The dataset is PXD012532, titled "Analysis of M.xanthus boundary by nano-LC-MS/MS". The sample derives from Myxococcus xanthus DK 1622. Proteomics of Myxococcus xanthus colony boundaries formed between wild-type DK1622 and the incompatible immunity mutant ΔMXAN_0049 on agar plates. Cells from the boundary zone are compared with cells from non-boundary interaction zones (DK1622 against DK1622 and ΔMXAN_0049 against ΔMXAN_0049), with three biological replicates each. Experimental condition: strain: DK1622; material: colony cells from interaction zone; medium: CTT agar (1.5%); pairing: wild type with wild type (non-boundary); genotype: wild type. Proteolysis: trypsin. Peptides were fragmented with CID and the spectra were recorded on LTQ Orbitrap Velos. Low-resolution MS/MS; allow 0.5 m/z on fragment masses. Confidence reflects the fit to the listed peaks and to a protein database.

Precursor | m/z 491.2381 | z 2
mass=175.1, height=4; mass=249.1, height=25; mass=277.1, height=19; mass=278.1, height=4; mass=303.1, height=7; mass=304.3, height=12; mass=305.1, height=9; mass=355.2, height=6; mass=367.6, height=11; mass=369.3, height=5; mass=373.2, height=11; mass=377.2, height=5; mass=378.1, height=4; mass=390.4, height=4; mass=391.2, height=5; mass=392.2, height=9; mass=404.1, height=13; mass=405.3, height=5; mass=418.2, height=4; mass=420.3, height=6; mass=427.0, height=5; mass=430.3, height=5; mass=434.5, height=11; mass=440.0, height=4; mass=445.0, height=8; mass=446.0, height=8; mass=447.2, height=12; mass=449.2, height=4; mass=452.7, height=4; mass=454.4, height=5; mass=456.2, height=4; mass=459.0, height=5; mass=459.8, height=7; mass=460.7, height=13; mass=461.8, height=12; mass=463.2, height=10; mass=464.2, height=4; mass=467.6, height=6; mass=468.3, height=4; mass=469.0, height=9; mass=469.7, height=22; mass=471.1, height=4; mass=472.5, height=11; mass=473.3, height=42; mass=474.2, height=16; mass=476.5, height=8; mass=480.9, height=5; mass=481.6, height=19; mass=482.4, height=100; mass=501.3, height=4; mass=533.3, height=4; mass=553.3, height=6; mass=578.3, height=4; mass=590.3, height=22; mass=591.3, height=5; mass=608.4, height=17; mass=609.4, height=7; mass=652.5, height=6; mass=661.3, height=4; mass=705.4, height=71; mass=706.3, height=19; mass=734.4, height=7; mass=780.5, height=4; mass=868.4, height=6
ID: LYDGETAGR
Chance of being right: 0.99
Calculated mass: 980.4563 Da
Backbone bonds with an ion: 7 of 8
From protein: Triosephosphate isomerase (tpiA, Q1D8I9)
Taxon: Myxococcus xanthus
Assignments: 175.1 = y1, 249.1 = a2, 277.1 = b2, 303.1 = y3, 392.2 = b3, 404.1 = y4, 449.2 = b4, 482.4 = prec-H2O^2, 533.3 = y5, 578.3 = b5, 590.3 = y6, 591.3 = y6 iso1, 661.3 = b6-H2O, 705.4 = y7, 706.3 = y7 iso1, 868.4 = y8